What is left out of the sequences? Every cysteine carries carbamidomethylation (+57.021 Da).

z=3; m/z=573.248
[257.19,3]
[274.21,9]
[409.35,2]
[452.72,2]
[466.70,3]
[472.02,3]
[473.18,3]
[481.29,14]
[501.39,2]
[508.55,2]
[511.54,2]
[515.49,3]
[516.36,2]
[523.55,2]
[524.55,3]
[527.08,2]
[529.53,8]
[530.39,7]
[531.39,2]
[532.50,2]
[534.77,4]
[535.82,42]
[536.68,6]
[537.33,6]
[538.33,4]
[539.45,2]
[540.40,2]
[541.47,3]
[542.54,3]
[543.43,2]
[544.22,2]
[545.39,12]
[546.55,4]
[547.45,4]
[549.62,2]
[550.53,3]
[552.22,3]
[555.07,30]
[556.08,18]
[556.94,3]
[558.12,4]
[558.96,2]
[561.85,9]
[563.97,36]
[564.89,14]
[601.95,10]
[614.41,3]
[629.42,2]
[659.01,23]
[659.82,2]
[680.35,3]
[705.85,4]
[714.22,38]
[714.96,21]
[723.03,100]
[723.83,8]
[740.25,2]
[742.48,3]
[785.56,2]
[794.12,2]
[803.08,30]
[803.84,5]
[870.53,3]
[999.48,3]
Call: ICQNLQGSHACNCR
Assignment confidence: 99%
Mods: only the fixed ones
Chemical formula: C65H108N26O23S3
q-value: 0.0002
What each peak is:
b2 274.21
y8++ 481.29
y13+++ 535.82
y9++ 545.39
b10++ 555.07
y10++ 601.95
b5 629.42
y11++ 659.01
y5 680.35
y12++ 723.03
y13++ 803.08

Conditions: Species of origin: Magallana gigas. Experimental condition: material: gill mitochondria; extract: phosphoprotein-enriched mitochondrial proteins. The enzyme used for digestion was trypsin. Low-resolution MS/MS; allow 0.5 m/z on fragment masses.